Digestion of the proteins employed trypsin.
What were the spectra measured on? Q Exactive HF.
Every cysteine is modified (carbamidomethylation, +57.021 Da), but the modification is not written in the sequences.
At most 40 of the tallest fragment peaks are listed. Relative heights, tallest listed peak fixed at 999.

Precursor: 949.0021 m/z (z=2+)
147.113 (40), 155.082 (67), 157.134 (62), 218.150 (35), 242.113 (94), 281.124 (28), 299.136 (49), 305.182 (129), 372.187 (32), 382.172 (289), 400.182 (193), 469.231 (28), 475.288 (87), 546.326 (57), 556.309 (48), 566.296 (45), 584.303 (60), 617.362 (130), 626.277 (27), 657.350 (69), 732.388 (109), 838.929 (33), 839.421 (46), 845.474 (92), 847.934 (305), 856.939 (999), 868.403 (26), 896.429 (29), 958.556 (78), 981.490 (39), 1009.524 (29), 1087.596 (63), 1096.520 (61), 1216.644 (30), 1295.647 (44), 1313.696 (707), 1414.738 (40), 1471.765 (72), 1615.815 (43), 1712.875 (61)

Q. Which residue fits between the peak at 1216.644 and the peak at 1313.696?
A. The distance between the peaks is 97.052, which fits the residue mass of proline (P), 97.053.

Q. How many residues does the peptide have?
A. The peptide has 20 residues.

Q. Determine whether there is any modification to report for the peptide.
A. None.

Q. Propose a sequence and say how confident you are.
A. ALPGSGTPEELLDAAGISAK
Conf.: 99%

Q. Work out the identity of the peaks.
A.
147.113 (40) y1, 155.082 (67) int. PG, 157.134 (62) a2, 218.150 (35) y2, 242.113 (94) int. PGS, 281.124 (28) ?, 299.136 (49) int. PGSG, 305.182 (129) y3, 372.187 (32) ?, 382.172 (289) ?, 400.182 (193) int. PGSGT, 469.231 (28) int. PEEL, 475.288 (87) y5, 546.326 (57) y6, 556.309 (48) a7, 566.296 (45) b7-H2O, 584.303 (60) b7, 617.362 (130) y7, 626.277 (27) ?, 657.350 (69) y13++, 732.388 (109) y8, 838.929 (33) ?, 839.421 (46) ?, 845.474 (92) y9, 847.934 (305) y18-H2O++, 856.939 (999) y18++, 868.403 (26) ?, 896.429 (29) ?, 958.556 (78) y10, 981.490 (39) ?, 1009.524 (29) ?, 1087.596 (63) y11, 1096.520 (61) ?, 1216.644 (30) y12, 1295.647 (44) ?, 1313.696 (707) y13, 1414.738 (40) y14, 1471.765 (72) y15, 1615.815 (43) y17, 1712.875 (61) y18

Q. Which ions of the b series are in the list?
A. b7.